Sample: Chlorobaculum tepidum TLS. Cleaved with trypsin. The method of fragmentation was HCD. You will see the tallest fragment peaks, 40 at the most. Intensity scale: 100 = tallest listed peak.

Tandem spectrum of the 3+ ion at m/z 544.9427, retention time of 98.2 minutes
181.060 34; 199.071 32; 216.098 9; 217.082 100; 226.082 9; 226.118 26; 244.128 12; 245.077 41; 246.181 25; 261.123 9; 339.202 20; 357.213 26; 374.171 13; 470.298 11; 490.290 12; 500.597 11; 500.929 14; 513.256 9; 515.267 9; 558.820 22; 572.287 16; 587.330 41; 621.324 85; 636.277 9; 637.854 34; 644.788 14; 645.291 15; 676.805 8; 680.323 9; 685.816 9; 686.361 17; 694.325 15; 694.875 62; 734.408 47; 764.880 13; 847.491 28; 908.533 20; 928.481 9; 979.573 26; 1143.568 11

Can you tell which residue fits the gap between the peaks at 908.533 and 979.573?
The peaks are 71.040 apart, matching alanine (A) with residue mass 71.037.

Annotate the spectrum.
216.098 internal-NT, 217.082 a2, 245.077 b2, 246.181 y2, 261.123 internal-PY, 490.290 y8++, 558.820 y9++, 587.330 y10++, 636.277 b11-NH3++, 637.854 y11++, 644.788 b11++, 645.291 b11++ isotope, 685.816 b12-NH3++, 686.361 y12-NH3++, 694.325 b12++, 694.875 y12++, 908.533 y7, 979.573 y8

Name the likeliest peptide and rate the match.
#1 DENTGHAFRPYVVK (99%)